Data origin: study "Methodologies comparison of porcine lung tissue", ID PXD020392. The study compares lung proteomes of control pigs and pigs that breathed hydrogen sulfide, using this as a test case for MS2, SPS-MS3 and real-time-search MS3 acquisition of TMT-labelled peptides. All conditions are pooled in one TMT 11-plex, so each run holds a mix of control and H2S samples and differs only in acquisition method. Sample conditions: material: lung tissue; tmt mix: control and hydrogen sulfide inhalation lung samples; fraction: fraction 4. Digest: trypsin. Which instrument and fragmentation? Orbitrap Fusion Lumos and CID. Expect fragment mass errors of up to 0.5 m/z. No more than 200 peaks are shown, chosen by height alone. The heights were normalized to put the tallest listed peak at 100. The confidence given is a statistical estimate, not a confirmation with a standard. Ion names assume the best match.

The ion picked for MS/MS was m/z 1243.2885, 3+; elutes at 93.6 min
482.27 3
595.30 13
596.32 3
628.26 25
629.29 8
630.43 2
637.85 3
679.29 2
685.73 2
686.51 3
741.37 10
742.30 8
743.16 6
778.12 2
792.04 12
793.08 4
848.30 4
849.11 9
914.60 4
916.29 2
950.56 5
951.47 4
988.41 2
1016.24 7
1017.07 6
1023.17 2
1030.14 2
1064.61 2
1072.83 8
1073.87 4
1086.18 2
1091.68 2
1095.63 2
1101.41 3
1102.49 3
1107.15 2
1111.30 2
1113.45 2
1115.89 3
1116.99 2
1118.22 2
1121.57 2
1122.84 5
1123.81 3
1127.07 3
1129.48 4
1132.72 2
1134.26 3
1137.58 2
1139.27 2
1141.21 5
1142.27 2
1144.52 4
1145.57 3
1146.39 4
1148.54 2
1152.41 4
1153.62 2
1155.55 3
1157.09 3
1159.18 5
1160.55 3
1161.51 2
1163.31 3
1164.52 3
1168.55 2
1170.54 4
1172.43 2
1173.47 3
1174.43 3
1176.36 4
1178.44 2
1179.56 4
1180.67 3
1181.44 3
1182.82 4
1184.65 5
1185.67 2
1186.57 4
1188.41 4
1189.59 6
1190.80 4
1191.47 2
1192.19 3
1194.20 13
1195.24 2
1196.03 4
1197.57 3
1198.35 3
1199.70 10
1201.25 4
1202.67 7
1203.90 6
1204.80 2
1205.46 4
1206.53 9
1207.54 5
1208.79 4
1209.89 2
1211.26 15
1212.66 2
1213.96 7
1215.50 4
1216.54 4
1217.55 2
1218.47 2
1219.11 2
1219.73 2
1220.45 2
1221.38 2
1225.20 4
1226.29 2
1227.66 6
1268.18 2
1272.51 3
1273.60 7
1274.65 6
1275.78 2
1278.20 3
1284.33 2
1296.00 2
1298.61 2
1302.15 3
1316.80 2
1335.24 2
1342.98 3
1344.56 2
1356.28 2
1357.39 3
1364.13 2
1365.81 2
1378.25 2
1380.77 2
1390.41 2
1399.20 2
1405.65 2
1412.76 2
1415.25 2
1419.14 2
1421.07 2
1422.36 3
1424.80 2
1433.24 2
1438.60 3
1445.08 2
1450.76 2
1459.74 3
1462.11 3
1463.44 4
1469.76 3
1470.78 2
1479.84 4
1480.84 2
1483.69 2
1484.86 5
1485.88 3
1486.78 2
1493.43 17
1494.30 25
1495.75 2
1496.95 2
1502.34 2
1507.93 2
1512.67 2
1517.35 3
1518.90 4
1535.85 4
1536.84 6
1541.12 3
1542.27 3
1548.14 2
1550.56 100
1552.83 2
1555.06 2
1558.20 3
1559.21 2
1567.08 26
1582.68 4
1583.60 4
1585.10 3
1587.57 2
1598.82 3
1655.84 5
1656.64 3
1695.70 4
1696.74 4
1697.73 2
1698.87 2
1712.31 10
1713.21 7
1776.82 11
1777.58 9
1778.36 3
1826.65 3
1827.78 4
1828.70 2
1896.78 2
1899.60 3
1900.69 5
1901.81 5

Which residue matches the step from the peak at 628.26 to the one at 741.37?
For a gap of 113.11, the match is leucine or isoleucine (L/I), with residue mass 113.08.

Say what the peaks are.
b26++ = 1550.56; y28++ = 1567.08; y5+ = 628.26; b25++ = 1494.30; b3+ = 595.30; b12++ = 792.04; y6+ = 741.37; y10+ = 1206.53; y5+ iso1 = 629.29; b9+ = 1273.60; b9+ iso1 = 1274.65; y10+ iso1 = 1207.54; b8+ = 1144.52; b2+ = 482.27; b3+ iso1 = 596.32; b8+ iso1 = 1145.57; b11+ = 1483.69; y12+ = 1450.76

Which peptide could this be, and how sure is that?
#1 (+229.16)-DHLPPPEEEPLVLMCGPPPMIQYACLPNLER 99%

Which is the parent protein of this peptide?
NADH-cytochrome b5 reductase 3 (CYB5R3, P83686), residues 231 to 261; it is shared, with other genes numbering 3.

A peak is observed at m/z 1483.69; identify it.
You are looking at b11+ at m/z 1483.69, which corresponds to the first 11 residues (DHLPPPEEEPL), charge 1+.